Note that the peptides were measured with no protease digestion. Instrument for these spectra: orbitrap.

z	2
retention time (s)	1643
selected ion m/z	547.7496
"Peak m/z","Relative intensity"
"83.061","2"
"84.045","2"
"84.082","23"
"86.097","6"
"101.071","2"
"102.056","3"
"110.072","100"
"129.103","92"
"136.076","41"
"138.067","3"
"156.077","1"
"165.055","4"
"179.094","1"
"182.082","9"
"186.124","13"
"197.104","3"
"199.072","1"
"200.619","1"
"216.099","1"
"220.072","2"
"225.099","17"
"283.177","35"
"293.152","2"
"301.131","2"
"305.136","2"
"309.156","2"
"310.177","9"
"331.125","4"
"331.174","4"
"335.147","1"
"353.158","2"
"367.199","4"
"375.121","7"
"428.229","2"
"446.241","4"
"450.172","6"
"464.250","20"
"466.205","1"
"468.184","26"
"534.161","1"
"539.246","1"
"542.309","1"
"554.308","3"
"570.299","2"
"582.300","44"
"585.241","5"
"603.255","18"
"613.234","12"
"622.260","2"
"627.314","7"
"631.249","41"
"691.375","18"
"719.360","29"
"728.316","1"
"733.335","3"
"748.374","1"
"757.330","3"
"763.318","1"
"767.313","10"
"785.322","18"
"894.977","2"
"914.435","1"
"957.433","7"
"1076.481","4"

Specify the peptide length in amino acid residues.
Length: 9 residues.

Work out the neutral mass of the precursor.
That works out to 1093.485 Da: (m/z − 1.00728) × 2.

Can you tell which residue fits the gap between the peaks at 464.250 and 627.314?
The spacing comes out at 163.064. That corresponds to tyrosine (Y), residue mass 163.063.

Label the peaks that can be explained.
182.082 (y1 +Y), 310.177 (y2 +K), 367.199 (y3 +G), 464.250 (y4 +P), 627.314 (y5 +Y), 957.433 (y8 +SQD), 225.099 (b2 +HS), 353.158 (b3 +Q), 468.184 (b4 +D), 631.249 (b5 +Y), 785.322 (b7 +PG), 293.152 (y2-NH3), 446.241 (y4-H2O), 335.147 (b3-H2O), 450.172 (b4-H2O), 613.234 (b5-H2O), 767.313 (b7-H2O), 197.104 (a2), 603.255 (a5), 757.330 (a7), 186.124 (internal GK), 216.099 (internal SQ), 283.177 (internal PGK), 331.125 (internal SQD), 84.045 (immonium Q-NH3), 84.082 (immonium K-NH3), 101.071 (immonium Q), 110.072 (immonium H), 136.076 (immonium Y)

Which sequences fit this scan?
* HSQDYPGKY (high, 99%)

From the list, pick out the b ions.
b2, b3, b4, b5 and b7.

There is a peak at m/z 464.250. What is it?
The ion at m/z 464.250 is y4, corresponding to the last 4 residues (PGKY), charge 1+.